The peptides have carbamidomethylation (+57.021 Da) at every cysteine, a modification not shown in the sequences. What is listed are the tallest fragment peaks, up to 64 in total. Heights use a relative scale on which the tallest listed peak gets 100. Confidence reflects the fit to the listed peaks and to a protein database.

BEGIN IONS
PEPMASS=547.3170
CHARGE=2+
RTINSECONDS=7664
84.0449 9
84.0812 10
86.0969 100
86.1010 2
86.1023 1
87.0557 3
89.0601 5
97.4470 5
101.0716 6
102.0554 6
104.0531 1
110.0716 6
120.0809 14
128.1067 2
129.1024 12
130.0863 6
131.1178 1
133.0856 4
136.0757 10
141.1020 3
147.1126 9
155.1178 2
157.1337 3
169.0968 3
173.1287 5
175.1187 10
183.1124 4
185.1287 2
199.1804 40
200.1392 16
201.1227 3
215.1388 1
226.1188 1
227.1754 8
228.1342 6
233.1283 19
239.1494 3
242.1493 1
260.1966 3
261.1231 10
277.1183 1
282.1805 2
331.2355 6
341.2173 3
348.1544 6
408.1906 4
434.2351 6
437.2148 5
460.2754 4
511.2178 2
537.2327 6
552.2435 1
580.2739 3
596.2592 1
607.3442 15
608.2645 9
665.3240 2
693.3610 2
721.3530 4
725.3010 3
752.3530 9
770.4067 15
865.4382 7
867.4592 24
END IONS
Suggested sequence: IIPYFEALK (almost certain)
Precursor mass error: -2.3 ppm
Intensity explained: 71%
Protein match: Rho GTPase-activating protein 35 (Arhgap35, Q91YM2)
Protein positions: 256-264
Protein's organism: Mus musculus
Measured neutral mass: 1092.619 Da
Stretches of unproven order: none
Marked peaks: 147.1126 -> y1 | 260.1966 -> y2 | 331.2355 -> y3 | 460.2754 -> y4 | 607.3442 -> y5 | 770.4067 -> y6 | 867.4592 -> y7 | 434.2351 -> y7(2+) | 227.1754 -> b2 | 129.1024 -> y1-H2O | 130.0863 -> y1-NH3 | 199.1804 -> a2 | 157.1337 -> int(AL-CO) | 185.1287 -> int(AL) | 233.1283 -> int(PY-CO) | 261.1231 -> int(PY) | 277.1183 -> int(FE) | 348.1544 -> int(FEA) | 408.1906 -> int(PYF) | 511.2178 -> int(YFEA) | 537.2327 -> int(PYFE) | 721.3530 -> int(PYFEAL) | 84.0449 -> immonium E-H2O | 84.0812 -> immonium K-NH3 | 86.0969 -> immonium L/I | 102.0554 -> immonium E | 120.0809 -> immonium F | 136.0757 -> immonium Y

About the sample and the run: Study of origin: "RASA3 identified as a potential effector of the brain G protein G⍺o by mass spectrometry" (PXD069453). In terms of species, the sample is from Mus musculus. The study asks whether activated Gαo directly binds effector proteins in the brain. Gαo complexes were immunopurified from mouse brain lysates pretreated with GDP or GTPγS, with control IgG immunoprecipitations as negative controls, in triplicate, and analysed by LC-MS/MS to find proteins enriched with active Gαo. Conditions of this sample: material: whole brain lysate immunoprecipitate; treatment: anti-Gαo IP, GTPγS; dose: 100 µM nucleotide; extract: gel plug in-gel tryptic digest. Proteins were digested with trypsin. Instrument and fragmentation method: Q Exactive Plus, HCD.